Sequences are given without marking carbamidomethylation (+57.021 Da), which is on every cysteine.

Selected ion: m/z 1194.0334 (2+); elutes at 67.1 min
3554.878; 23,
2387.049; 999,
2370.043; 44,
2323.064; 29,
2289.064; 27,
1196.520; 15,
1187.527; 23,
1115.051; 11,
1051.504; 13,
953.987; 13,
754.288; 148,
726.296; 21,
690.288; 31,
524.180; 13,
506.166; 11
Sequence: M(ox)GTAM(ox)MVPTEGGDLDLTCTNLK
Conf.: 50%
Alternatives: none found
Precursor neutral mass: 2386.052 Da
Peaks accounted for: 506.166 -> b5-H2O | 524.180 -> b5 | 726.296 -> a7 | 754.288 -> b7 | 2387.049 -> prec

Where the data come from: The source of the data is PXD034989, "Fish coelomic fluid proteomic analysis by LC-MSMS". The digesting enzyme was trypsin. These spectra were measured on timsTOF Pro.